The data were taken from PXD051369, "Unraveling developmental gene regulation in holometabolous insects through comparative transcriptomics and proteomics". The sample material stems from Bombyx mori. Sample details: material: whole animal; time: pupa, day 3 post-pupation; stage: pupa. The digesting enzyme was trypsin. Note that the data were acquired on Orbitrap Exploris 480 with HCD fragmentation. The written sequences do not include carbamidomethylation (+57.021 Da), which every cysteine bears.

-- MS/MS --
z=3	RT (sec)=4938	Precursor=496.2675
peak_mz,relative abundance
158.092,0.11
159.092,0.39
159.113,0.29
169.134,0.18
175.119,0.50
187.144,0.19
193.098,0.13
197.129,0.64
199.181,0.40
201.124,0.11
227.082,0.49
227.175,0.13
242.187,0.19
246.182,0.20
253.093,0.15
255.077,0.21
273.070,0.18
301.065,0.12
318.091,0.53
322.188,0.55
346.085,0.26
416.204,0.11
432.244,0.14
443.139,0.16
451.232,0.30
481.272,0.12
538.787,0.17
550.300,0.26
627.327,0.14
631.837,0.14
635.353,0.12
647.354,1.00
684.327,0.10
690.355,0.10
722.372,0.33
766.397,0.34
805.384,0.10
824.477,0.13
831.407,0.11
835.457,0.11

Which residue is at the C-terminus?
Lysine, symbol K.

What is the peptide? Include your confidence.
- (pyro)-QLSVDHAAHLWVK | 99%

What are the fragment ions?
159.092 is immonium W, 197.129 is a2, 246.182 is y2, 481.272 is y8 2+, 538.787 is y9 2+, 631.837 is y11 2+, 805.384 is b8, 824.477 is y7

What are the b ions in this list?
b8.

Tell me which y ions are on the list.
y2, y7, y8, y9 and y11.

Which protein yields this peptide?
Chitinase (A0A8R2M1Y3), residues 342 to 354; number of other genes with the same peptide: 1.